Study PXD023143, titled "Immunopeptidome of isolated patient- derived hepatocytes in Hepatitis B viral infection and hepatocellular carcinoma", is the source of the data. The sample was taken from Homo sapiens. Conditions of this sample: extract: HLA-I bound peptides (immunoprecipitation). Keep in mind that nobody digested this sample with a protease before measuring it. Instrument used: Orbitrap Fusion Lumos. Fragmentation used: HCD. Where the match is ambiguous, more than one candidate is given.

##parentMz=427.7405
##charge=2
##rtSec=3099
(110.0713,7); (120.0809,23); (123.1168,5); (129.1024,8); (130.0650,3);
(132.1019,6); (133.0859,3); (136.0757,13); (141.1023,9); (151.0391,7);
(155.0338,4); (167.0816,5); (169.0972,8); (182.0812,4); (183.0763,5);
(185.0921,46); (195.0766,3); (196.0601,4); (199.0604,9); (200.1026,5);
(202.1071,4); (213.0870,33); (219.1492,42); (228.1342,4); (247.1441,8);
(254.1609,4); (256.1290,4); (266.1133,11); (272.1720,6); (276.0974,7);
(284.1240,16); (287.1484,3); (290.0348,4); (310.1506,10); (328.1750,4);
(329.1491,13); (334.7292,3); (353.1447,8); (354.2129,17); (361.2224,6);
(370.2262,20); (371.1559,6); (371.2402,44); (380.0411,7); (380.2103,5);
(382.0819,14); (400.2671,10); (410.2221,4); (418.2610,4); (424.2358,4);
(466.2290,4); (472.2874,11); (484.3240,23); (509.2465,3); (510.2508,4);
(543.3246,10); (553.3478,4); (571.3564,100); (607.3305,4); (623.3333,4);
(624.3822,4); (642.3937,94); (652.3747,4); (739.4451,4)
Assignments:
m/z 371.24: y3
m/z 484.32: y4
m/z 571.36: y5
m/z 642.39: y6
m/z 739.45: y7
m/z 370.23: y7^2
m/z 213.09: b2
m/z 284.12: b3
m/z 371.16: b4
m/z 354.21: y3-17
m/z 553.35: y5-18
m/z 624.38: y6-18
m/z 361.22: y7-18^2
m/z 195.08: b2-18
m/z 266.11: b3-18
m/z 353.14: b4-18
m/z 466.23: b5-18
m/z 185.09: a2
m/z 256.13: a3
m/z 141.10: int PA-28
m/z 169.10: int PA
m/z 254.16: int PR
Rank 1: DPASLPRV (99%)
Matched intensity: 60%
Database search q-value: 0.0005
Source protein: Protein THEMIS2 (THEMIS2, Q5TEJ8)
Residues: 14-21
Precursor neutral mass: 853.466 Da
Order taken from the database: P6-V8